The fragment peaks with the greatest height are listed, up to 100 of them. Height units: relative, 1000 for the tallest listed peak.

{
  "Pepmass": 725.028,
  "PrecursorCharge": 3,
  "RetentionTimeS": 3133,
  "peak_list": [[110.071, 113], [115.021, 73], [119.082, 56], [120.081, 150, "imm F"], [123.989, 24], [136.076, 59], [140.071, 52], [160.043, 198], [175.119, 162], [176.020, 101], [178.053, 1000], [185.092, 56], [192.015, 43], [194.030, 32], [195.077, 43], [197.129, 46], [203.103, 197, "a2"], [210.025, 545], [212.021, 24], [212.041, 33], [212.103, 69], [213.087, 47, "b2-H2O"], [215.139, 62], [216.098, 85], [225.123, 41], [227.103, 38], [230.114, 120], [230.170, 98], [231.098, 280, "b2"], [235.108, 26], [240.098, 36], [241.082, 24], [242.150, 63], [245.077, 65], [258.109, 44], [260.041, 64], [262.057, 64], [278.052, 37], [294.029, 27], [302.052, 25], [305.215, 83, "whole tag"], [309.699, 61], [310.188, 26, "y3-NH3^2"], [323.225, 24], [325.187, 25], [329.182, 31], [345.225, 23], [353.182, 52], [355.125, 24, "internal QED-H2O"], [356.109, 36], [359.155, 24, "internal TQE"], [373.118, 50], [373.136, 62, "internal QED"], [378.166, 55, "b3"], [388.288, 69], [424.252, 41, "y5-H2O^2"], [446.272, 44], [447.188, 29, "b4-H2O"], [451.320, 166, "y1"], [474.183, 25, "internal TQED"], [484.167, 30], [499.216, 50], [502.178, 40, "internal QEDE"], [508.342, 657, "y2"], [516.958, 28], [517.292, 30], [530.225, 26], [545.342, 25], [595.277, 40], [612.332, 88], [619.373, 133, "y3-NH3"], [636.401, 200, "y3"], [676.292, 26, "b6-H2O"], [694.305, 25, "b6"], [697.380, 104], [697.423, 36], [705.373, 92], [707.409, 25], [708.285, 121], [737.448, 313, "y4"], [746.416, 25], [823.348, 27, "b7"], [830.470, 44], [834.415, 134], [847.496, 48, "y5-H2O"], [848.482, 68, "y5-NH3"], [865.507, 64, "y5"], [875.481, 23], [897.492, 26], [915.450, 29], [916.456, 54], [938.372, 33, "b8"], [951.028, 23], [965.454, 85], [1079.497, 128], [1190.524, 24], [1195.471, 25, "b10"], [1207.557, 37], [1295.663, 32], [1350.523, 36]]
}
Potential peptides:
1. TEFSTQEDEQLQTQGK(+304.21) (0.99)
Elemental formula: C85[13C]7H146N22[15N]2O36 | Intensity explained: 34% | Cleavages seen: 11 of 15 | Measured neutral mass: 2172.062 Da | Stretches of unproven order: T1-E2, S4-Q6, E9-Q10

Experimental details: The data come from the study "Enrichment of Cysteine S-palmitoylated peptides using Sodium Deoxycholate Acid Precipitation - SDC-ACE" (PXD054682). The study's record names Acyrthosiphon pisum and Mus musculus. Sample conditions: material: tissue membrane protein fraction (pooled TMT mix of six tissues); tmt channels: kidney, heart, brain, liver, brown adipose tissue, white adipose tissue (2 replicates each), tissue mixture; extract: SDC-ACE enriched de-palmitoylated peptides; method: TMTpro labelling, high pH RP fractionation, Orbitrap Exploris 480, HCD; fraction: high pH fraction 04. Peptides were generated by digestion with trypsin. Fragmentation technique: HCD.